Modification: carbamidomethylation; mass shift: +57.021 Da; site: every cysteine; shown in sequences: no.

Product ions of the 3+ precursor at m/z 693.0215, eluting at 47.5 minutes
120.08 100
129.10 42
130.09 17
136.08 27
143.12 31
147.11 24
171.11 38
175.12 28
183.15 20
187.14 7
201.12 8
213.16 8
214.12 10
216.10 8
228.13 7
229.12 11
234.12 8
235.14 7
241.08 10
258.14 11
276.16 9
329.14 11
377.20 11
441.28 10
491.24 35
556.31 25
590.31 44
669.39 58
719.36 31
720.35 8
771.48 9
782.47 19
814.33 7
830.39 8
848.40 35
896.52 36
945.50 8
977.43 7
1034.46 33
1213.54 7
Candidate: KVNVDIINFGEEEVNTEK
How sure: very high, 99%
PTMs: none; Calculated monoisotopic mass: 2076.0375 Da; Error: +2.5 ppm; Intensity explained: 73%; Backbone bonds with an ion: 14 of 17; Measured neutral mass: 2076.043 Da
Fragment assignments:
  120.08 F immonium
  129.10 y1-H2O
  130.09 y1-NH3
  147.11 y1
  201.12 int. DI-CO
  214.12 int. VN
  216.10 int. NT
  228.13 int. IN
  229.12 int. DI
  258.14 y2-H2O
  276.16 y2
  329.14 int. NVD
  377.20 y3
  441.28 b4
  491.24 y4
  556.31 b5
  590.31 y5
  669.39 b6
  719.36 y6
  782.47 b7
  830.39 y7-H2O
  848.40 y7
  896.52 b8
  977.43 y8
  1034.46 y9

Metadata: Sampled organism(s): Homo sapiens. Fragmentation method: HCD.